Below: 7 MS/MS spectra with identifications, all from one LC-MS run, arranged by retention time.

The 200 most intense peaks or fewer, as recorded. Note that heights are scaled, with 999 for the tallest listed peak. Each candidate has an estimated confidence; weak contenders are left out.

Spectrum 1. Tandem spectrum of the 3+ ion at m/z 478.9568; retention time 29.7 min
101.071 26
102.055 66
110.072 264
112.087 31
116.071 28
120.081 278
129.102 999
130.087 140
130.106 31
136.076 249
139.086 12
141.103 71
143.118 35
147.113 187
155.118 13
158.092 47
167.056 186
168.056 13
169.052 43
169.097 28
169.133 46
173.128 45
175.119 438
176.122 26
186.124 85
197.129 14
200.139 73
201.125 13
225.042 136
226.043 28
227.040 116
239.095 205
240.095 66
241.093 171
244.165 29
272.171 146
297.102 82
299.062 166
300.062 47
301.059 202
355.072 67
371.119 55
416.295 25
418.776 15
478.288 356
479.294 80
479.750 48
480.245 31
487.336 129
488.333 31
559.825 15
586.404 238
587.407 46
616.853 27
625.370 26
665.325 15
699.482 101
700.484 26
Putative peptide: GKLEGNHLVAIKR
Confidence in the match: confident, 99%
Monoisotopic mass: 1433.8467 Da; Explained intensity: 29%; Cleavages seen: 7 of 12
Marked peaks:
175.119,y1
416.295,y3
487.336,y4
586.404,y5
699.482,y6
418.776,y7(2+)
625.370,y11(2+)
186.124,b2
158.092,y1-17
200.139,y3-17(2+)
559.825,y10-18(2+)
616.853,y11-17(2+)
169.097,b2-17
141.103,b3-18(2+)
102.055,E immonium
110.072,H immonium
112.087,R-17 immonium
176.122,y1 iso1
587.407,y5 iso1
700.484,y6 iso1

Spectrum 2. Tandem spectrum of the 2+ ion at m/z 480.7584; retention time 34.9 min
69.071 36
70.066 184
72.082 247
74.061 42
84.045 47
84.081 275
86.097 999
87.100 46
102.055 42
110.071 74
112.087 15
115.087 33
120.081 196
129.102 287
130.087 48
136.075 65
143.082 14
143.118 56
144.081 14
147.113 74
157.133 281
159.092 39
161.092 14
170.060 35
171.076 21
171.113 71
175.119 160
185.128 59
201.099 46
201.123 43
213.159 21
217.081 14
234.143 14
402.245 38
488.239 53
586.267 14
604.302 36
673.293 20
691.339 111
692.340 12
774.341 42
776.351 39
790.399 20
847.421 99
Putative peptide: IGVSSDLNR
Confidence in the match: confident, 99%
Monoisotopic mass: 959.5036 Da; Explained intensity: 47%; Cleavages seen: 6 of 8
Marked peaks:
175.119,y1
402.245,y3
604.302,y5
691.339,y6
790.399,y7
847.421,y8
171.113,b2
143.118,a2
72.082,V immonium
86.097,L/I immonium
112.087,R-17 immonium
87.100,L/I immonium iso1
692.340,y6 iso1

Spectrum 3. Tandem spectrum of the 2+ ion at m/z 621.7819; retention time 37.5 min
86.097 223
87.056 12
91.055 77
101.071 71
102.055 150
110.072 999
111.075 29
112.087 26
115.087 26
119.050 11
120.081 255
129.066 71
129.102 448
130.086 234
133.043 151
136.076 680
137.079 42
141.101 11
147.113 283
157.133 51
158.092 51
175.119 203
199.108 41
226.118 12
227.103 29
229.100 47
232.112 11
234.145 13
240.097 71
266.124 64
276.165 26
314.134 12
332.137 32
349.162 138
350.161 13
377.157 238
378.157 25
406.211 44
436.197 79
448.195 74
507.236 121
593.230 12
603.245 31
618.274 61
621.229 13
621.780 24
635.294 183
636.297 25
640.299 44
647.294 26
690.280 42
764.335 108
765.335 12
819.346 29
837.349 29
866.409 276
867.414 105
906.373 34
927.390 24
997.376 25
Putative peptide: [Gln->pyro-Glu]-QQHPESFC[Carbamidomethyl]VK
Confidence in the match: confident, 99%
Monoisotopic mass: 1241.5499 Da; Explained intensity: 61%; Cleavages seen: 7 of 9
Marked peaks:
147.113,y1
406.211,y3
866.409,y7
240.097,b2
377.157,b3
603.245,b5
690.280,b6
837.349,b7
997.376,b8
129.102,y1-18
130.086,y1-17
819.346,b7-18
349.162,a3
621.780,precursor(2+)
199.108,PE-28 internal
227.103,PE internal
266.124,QH internal
314.134,PES internal
621.229,PESFC[Carbamidomethyl] internal
101.071,Q immonium
102.055,E immonium
110.072,H immonium
120.081,F immonium
133.043,C(cam) immonium
111.075,H immonium iso1
378.157,b3 iso1
867.414,y7 iso1

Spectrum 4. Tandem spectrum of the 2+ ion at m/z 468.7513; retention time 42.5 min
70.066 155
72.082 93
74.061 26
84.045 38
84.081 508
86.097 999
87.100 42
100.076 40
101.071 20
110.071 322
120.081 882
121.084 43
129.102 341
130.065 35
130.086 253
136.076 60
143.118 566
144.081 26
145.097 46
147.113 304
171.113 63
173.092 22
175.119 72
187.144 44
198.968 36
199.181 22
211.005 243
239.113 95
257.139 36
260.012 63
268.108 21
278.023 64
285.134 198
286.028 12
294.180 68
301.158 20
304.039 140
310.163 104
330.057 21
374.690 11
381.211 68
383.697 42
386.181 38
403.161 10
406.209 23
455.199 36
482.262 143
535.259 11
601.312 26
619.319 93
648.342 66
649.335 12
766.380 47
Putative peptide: GLFHTSFK
Confidence in the match: confident, 99%
Monoisotopic mass: 935.4865 Da; Explained intensity: 79%; Cleavages seen: 6 of 7
Marked peaks:
147.113,y1
294.180,y2
381.211,y3
482.262,y4
619.319,y5
310.163,y5(2+)
766.380,y6
383.697,y6(2+)
171.113,b2
129.102,y1-18
130.086,y1-17
601.312,y5-18
301.158,y5-18(2+)
374.690,y6-18(2+)
143.118,a2
239.113,HT internal
257.139,FH-28 internal
285.134,FH internal
386.181,FHT internal
74.061,T immonium
84.081,K-17 immonium
86.097,L/I immonium
110.071,H immonium
120.081,F immonium
87.100,L/I immonium iso1
121.084,F immonium iso1

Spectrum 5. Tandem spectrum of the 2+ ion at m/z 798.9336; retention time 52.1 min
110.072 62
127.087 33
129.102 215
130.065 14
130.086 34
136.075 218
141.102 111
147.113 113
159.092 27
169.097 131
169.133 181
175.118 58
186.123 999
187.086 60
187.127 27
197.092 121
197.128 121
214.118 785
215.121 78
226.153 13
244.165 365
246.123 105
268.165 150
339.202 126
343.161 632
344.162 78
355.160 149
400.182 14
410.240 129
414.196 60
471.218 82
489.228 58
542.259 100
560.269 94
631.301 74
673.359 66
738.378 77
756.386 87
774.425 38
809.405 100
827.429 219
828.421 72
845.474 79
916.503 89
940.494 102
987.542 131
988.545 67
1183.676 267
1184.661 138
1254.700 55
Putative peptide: NVEAPVAAATSSAAIPK
Confidence in the match: confident, 99%
Monoisotopic mass: 1595.8519 Da; Explained intensity: 72%; Cleavages seen: 9 of 16
Marked peaks:
147.113,y1
244.165,y2
774.425,y8
845.474,y9
916.503,y10
987.542,y11
1183.676,y13
1254.700,y14
214.118,b2
343.161,b3
414.196,b4
129.102,y1-18
130.086,y1-17
226.153,y2-18
197.092,b2-17
186.123,a2
141.102,AP-28 internal
169.097,AP internal
169.133,PV-28 internal
197.128,PV internal
268.165,APV internal
339.202,APVA internal
410.240,PVAAA internal
187.127,a2 iso1
215.121,b2 iso1
344.162,b3 iso1
988.545,y11 iso1

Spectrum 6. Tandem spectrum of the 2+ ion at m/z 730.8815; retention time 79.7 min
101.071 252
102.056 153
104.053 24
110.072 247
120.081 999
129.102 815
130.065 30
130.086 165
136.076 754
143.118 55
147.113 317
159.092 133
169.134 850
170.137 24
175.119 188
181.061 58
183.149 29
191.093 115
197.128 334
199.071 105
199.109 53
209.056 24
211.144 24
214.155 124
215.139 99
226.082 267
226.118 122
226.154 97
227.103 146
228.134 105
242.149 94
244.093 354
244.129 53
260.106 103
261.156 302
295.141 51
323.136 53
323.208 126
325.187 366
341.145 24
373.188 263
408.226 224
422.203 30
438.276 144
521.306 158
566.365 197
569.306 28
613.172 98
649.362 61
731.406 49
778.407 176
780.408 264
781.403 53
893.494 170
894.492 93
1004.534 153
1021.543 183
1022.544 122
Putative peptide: ENPVQLMQLFNK
Confidence in the match: confident, 99%
Monoisotopic mass: 1459.7493 Da; Explained intensity: 55%; Cleavages seen: 10 of 11; Organism: Arabidopsis thaliana
Marked peaks:
147.113,y1
261.156,y2
408.226,y3
521.306,y4
649.362,y5
780.408,y6
893.494,y7
1021.543,y8
244.093,b2
341.145,b3
129.102,y1-18
130.086,y1-17
244.129,y2-17
1004.534,y8-17
226.082,b2-18
323.136,b3-18
422.203,b4-18
102.056,a1
325.187,PVQ internal
373.188,QLM internal
101.071,Q immonium
104.053,M immonium
120.081,F immonium
894.492,y7 iso1
1022.544,y8 iso1

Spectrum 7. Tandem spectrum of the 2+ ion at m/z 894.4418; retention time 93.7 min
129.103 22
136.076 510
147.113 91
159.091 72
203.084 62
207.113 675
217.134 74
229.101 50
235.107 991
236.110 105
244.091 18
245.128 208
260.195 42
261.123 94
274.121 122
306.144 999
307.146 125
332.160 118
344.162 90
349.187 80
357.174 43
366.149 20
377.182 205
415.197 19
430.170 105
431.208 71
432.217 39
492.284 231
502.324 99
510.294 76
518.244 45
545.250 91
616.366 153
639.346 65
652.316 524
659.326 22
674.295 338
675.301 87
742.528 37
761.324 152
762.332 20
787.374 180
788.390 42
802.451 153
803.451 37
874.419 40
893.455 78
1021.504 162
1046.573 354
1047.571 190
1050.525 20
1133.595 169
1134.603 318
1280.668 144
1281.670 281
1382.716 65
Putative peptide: AYAAMFSPFWNEIIK
Confidence in the match: confident, 99%
Monoisotopic mass: 1786.8753 Da; Explained intensity: 74%; Cleavages seen: 11 of 14
Marked peaks:
147.113,y1
260.195,y2
502.324,y4
616.366,y5
802.451,y6
1046.573,y8
1133.595,y9
1280.668,y10
235.107,b2
306.144,b3
377.182,b4
129.103,y1-18
207.113,a2
349.187,a4
203.084,AM internal
217.134,PF-28 internal
244.091,NE internal
245.128,PF internal
274.121,AAM internal
332.160,FSP internal
357.174,NEI internal
366.149,MFS internal
430.170,WNE internal
431.208,PFW internal
518.244,SPFW internal
545.250,PFWN internal
674.295,PFWNE internal
787.374,PFWNEI internal
136.076,Y immonium
159.091,W immonium
236.110,b2 iso1
307.146,b3 iso1
675.301,PFWNE internal iso1
803.451,y6 iso1
1047.571,y8 iso1

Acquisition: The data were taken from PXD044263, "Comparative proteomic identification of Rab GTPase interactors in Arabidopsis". The sample is from Arabidopsis thaliana. Digestion of the proteins employed trypsin. Run on Q Exactive.